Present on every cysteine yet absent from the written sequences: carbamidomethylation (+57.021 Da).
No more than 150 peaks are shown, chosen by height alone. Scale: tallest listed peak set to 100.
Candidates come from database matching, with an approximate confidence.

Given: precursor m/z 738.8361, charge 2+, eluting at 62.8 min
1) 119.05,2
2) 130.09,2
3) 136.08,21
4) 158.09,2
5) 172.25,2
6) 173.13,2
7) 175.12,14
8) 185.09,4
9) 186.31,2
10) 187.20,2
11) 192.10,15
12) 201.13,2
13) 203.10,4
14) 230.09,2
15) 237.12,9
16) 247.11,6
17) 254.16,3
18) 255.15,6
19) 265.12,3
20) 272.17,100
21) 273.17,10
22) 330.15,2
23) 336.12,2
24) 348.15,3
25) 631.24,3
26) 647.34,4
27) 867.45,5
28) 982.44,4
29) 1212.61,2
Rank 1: YTTEDGYIFDPR
P(correct): 0.90
Calculated mass: 1475.6569 Da; Precursor error: +0.5 ppm; Share of listed intensity explained: 83%; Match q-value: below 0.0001; Order not shown by the fragments: Y1-T2, T3-D5, G6-Y7, I8-D10
Marked peaks: 136.08 imm. Y, 158.09 y1-17, 175.12 y1, 185.09 int(TT-18), 203.10 int(TT), 237.12 a2, 247.11 b2-18, 254.16 y2-18, 255.15 y2-17, 265.12 b2, 272.17 y2, 273.17 y2 isotope, 336.12 int(DGY), 348.15 b3-18, 647.34 y5, 867.45 y7

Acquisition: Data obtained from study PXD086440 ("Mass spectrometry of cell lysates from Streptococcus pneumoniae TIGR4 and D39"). The study covers Streptococcus pneumoniae TIGR4 and Streptococcus pneumoniae D39. Recorded for this sample: strain: D39; genotype: wild type; material: cell lysate; extract: size-exclusion fractions 4-5, >10 kDa, SDS-PAGE band. The sample was digested using trypsin. Tandem mass spectra were obtained on Q Exactive HF.